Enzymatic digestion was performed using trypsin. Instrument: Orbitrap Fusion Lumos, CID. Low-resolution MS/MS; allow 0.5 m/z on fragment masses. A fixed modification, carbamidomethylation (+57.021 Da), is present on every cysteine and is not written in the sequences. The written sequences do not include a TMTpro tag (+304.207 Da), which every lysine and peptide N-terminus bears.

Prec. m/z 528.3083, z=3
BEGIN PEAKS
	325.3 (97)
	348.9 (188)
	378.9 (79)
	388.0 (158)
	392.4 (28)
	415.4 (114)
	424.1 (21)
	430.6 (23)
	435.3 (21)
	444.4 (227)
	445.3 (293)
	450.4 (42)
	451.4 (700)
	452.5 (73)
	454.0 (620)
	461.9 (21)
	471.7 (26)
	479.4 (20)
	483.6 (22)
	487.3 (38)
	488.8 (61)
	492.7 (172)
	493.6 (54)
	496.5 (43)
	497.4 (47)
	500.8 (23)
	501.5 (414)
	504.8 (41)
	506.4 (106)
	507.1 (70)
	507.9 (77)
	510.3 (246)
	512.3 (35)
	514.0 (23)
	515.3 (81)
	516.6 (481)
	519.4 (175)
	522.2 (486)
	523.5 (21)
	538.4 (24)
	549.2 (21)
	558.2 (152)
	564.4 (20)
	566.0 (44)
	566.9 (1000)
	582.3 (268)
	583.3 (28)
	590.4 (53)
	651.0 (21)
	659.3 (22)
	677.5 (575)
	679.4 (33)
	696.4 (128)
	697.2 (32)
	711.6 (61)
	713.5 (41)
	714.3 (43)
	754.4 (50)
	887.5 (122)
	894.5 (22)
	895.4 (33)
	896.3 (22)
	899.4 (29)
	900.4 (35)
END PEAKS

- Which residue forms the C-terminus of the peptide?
  Lysine (K).

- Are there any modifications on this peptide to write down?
  No, nothing to report.

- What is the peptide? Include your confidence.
  SPTSPLNMK
Reliability: 0.99

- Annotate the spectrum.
    451.4 y_1+
  582.3 y_2+
  696.4 y_3+
  348.9 y_3++
  454.0 y_5++
  497.4 y_6++
  590.4 b_3+
  388.0 b_5++
  887.5 b_6+
  444.4 b_6++
  501.5 b_7++
  566.9 b_8++
  679.4 y_3-NH3+
  522.2 p-H2O+++
  452.5 y_1+ isotope
  583.3 y_2+ isotope
  697.2 y_3+ isotope

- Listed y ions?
  y1, y2, y3, y5 and y6.

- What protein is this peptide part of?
  SWI/SNF-related matrix-associated actin-dependent regulator of chromatin subfamily A member 1 (SMARCA1, P28370), residues 116 to 124.

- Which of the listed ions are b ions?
  b3, b5, b6, b7 and b8.

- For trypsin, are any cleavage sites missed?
  Zero missed sites.